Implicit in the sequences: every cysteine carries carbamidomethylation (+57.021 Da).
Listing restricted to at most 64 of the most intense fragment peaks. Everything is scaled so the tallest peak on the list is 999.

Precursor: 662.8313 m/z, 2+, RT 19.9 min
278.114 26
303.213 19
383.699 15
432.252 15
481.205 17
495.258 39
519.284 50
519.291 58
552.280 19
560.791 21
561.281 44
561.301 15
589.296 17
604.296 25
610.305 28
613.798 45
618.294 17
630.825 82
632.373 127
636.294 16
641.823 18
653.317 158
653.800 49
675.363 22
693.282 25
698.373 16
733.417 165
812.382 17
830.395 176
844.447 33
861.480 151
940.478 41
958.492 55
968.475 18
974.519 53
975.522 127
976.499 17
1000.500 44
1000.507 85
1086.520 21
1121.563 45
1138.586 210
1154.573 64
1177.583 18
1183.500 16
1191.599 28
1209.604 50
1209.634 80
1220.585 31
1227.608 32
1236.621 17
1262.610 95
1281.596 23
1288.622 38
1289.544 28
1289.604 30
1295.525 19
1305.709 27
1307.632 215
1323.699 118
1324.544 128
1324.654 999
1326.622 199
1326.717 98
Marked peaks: 303.213 -> y2 | 432.252 -> y3 | 519.291 -> y4 | 560.791 -> y9-H2O++ | 561.281 -> y9-NH3++ | 632.373 -> y5 | 693.282 -> b6 | 733.417 -> y6 | 844.447 -> y7-NH3 | 861.480 -> y7 | 958.492 -> y8-NH3 | 975.522 -> y8 | 1121.563 -> y9-NH3 | 1138.586 -> y9 | 1191.599 -> y10-H2O | 1209.634 -> y10 | 1324.654 -> precursor
Likeliest peptide: DAYNQTLSEKR
Probability: 99%
Modified residues: none; Chemical formula: C55H89N17O21; Calculated mass: 1323.6419 Da; Precursor mass error: +4.6 ppm; Protein match: Glycine zipper 2TM domain-containing protein (D1631_14620, A0A3M7LBG9); Location: 157-167; Measured neutral mass: 1323.648 Da

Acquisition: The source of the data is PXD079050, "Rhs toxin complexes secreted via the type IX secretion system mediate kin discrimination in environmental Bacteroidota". This one is from Chryseobacterium nematophagum. Recorded for this sample: material: culture supernatant (secreted proteins); time: overnight culture; extract: TCA precipitation. Protease used: trypsin. Acquisition was done on timsTOF HT.